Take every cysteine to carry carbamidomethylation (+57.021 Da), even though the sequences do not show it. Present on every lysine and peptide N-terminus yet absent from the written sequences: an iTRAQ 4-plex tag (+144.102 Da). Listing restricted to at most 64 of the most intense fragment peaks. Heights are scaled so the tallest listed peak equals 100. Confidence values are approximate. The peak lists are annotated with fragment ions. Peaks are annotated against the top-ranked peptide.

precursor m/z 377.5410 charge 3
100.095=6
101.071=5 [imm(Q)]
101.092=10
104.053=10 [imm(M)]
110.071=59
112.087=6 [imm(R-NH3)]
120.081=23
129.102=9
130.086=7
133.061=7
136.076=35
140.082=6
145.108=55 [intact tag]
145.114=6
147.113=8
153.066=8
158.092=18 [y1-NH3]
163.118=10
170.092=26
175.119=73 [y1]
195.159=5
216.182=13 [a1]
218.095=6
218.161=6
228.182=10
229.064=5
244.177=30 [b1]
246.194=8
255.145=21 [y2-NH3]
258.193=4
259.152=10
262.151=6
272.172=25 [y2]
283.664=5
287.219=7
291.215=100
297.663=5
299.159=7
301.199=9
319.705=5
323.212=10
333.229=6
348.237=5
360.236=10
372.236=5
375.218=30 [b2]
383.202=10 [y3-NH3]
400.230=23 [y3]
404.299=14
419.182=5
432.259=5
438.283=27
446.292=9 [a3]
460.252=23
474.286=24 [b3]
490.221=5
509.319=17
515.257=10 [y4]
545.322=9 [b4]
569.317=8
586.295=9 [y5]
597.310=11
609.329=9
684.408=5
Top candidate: VMVAADQPR
Certainty: 99%
PTMs: only the fixed ones | Elemental formula: C45[13C]3H83N14[15N]O14S | Theoretical neutral mass: 1129.6036 Da | Explained intensity: 40% | Bonds covered: 8 of 8 | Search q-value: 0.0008 | From protein: Dynein axonemal heavy chain 3 (Dnah3, Q8BW94) | Protein's organism: Mus musculus | Precursor neutral mass: 1129.601 Da

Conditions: The sample originates from Mus musculus. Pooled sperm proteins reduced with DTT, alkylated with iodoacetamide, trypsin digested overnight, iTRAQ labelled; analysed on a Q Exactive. Experimental condition: material: sperm; itraq mix: Cmtm4 knockout and wild type. Digestion enzyme: trypsin. The mass spectrometer was Q Exactive.